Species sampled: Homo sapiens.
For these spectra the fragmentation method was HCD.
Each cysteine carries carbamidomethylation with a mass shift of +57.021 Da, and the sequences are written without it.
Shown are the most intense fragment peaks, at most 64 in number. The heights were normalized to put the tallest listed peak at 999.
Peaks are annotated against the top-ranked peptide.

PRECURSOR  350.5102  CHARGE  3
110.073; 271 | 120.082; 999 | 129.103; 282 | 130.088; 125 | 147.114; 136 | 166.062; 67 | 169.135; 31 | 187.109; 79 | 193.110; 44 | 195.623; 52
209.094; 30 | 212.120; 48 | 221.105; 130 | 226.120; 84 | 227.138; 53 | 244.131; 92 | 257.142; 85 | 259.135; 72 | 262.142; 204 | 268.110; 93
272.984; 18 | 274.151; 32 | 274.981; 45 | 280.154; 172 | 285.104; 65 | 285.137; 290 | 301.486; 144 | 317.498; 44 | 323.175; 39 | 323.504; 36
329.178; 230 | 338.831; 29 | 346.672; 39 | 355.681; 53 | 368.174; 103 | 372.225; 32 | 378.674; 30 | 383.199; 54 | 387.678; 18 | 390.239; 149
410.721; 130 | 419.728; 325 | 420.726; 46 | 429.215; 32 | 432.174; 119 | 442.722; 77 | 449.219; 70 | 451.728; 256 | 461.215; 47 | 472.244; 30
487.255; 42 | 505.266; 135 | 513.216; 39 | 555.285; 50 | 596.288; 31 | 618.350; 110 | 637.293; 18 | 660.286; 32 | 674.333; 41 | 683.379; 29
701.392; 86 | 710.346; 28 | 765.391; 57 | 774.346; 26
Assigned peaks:
120.08  immonium F
419.73  y7-CH4SO++
285.14  b2
129.10  y1-H2O
110.07  immonium H
451.73  y7++
329.18  prec-CH4SO+++
262.14  y2
390.24  y3
301.49  y7+++
147.11  y1
505.27  y4
130.09  y1-NH3
432.17  b3
618.35  y5
368.17  b3-CH4SO
244.13  y2-H2O
701.39  y6-CH4SO
257.14  a2
187.11  y3-NH3++
442.72  y7-H2O++
285.10  int(HM[Oxidation])
765.39  y6
383.20  y6++
195.62  y3++
487.26  y4-H2O
513.22  int(HM[Oxidation]LD)
660.29  b5
372.23  y3-H2O
596.29  b5-CH4SO
472.24  int(LDKD)
Match: FHM[Oxidation]LDKDK (prob. 0.99)
Modified residues: oxidation on M3 | Theoretical neutral mass: 1048.5012 Da | Share of listed intensity explained: 73% | Bond coverage: 7 of 7 | Protein match: Parvalbumin alpha (PVALB, P20472) | Position in protein: 48-55 | Precursor neutral mass: 1048.509 Da